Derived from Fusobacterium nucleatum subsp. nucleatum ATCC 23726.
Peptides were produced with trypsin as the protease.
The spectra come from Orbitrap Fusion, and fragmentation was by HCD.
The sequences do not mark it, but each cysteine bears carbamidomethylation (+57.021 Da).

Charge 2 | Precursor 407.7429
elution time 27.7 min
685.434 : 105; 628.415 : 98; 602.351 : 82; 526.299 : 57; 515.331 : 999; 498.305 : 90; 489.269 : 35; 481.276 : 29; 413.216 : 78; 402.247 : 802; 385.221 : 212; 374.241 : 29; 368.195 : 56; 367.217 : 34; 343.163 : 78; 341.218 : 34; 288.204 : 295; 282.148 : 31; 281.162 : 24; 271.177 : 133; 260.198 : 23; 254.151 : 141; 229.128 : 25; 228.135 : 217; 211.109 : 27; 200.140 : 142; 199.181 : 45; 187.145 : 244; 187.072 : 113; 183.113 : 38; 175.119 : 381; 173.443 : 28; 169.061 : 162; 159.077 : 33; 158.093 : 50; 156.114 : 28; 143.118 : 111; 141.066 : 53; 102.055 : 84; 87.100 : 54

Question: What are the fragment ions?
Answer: 102.055 -> a1; 158.093 -> y1-NH3; 159.077 -> a2; 169.061 -> b2-H2O; 175.119 -> y1; 187.072 -> b2; 200.140 -> internal LN-CO; 228.135 -> internal LN; 271.177 -> y2-NH3; 282.148 -> b3-H2O; 288.204 -> y2; 341.218 -> internal ILN; 385.221 -> y3-NH3; 402.247 -> y3; 498.305 -> y4-NH3; 515.331 -> y4; 628.415 -> y5; 685.434 -> y6

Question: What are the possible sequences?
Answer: EGILNIR
How sure: 0.99
Other candidates: none found